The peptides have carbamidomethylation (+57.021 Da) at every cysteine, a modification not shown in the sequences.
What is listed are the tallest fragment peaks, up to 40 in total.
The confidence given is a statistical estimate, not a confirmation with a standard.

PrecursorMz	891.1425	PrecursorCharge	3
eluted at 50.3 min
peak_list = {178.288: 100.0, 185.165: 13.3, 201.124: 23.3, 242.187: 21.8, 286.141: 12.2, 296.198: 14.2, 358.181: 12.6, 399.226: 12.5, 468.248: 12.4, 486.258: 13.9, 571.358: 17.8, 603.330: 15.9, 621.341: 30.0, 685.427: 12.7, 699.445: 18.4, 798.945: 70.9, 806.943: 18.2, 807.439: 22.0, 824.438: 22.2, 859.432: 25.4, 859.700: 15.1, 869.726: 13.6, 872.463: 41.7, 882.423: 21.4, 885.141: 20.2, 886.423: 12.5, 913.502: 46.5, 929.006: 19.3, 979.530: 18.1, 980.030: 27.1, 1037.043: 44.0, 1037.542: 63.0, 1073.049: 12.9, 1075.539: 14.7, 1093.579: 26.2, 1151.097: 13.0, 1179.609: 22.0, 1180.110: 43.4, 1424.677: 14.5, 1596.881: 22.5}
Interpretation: LSLGDLDTLM(+15.99)PQD(+14.02)MINAKPISAAVK
Chance of being right: 0.25
Alternatives: LSLGDLDTLM(+15.99)PQDMINAK(+14.02)PISAAVK, probability 0.10
The site of the modification is ambiguous.
Observed mass: 2670.406 Da
Fragment matches, assuming the first: 201.12 -> b2 | 286.14 -> LGD internal | 296.20 -> b3-H2O | 358.18 -> LM(+15.99)P internal | 399.23 -> LGDL internal | 468.25 -> b5-H2O | 486.26 -> b5 | 685.43 -> y7 | 798.95 -> y15++ | 824.44 -> y23+++ | 872.46 -> y16++ | 885.14 -> prec-H2O+++ | 929.01 -> y17++ | 979.53 -> y18++ | 980.03 -> y18++ isotope | 1037.04 -> y19++ | 1037.54 -> y19++ isotope | 1075.54 -> b10 | 1093.58 -> y20++ | 1151.10 -> y21++ | 1179.61 -> y22++ | 1180.11 -> y22++ isotope | 1596.88 -> y15

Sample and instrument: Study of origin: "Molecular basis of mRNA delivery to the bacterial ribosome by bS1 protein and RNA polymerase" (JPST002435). Organism of origin: Escherichia coli. Experimental condition: fraction: peptide SEC fraction 6. Proteins were subjected to digestion with trypsin. Mass spectrometer: Orbitrap Fusion Lumos. Fragmentation method: HCD.